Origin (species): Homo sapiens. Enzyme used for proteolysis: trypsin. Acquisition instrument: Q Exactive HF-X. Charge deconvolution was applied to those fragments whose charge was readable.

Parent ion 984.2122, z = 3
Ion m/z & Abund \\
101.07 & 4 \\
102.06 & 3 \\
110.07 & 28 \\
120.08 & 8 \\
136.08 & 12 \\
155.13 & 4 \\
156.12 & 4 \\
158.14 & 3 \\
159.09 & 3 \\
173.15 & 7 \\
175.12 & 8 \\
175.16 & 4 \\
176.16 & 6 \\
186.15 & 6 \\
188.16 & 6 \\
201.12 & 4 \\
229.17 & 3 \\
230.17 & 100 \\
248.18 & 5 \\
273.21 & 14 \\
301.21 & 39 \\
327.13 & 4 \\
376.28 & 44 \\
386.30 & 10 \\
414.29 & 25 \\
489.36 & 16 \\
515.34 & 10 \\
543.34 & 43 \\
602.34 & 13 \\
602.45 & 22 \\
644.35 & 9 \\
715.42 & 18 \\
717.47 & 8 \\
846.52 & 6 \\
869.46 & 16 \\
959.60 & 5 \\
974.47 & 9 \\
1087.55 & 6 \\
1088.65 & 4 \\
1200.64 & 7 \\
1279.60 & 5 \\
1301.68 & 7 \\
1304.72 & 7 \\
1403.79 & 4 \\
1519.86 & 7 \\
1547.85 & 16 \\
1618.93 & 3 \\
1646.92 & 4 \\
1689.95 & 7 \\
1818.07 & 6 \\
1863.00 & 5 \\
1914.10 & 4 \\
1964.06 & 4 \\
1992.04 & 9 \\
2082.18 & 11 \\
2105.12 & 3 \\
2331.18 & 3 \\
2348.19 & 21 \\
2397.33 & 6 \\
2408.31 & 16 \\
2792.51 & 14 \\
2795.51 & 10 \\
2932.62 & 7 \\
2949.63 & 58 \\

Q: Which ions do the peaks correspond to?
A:
intact tag	230.17
y1	376.28
b3	543.34
b1	301.21
b2	414.29
y3	602.45
b10	1547.85
b6	869.46
y17	2408.31
y2	489.36
a1	273.21
Y immonium	136.08
y14	2082.18
a3	515.34
a2	386.30
b14	1992.04
y9-17^2	644.35
y4	717.47
y9	1304.72
a10	1519.86
y5	846.52
y12	1818.07
b13	1863.00
y6	959.60
b11	1646.92
PND internal	327.13
y7	1088.65
y10	1403.79
b15	2105.12
b17-18	2331.18
a11	1618.93
E immonium	102.06

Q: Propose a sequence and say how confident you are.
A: [+229.1629]-AIEPNDYTGK[+229.1629]VSEEIEDIIK[+229.1629] [0.99]

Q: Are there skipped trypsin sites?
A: Uncut after K10; total 1.

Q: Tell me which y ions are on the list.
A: y1, y2, y3, y4, y5, y6, y7, y9, y10, y12, y14 and y17.

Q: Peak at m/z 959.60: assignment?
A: You are looking at y6 at m/z 959.60, which corresponds to the last 6 residues (IEDIIK), charge 1+.

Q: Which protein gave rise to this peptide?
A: Gamma-glutamylcyclotransferase (GGCT, O75223), residues 162 to 181.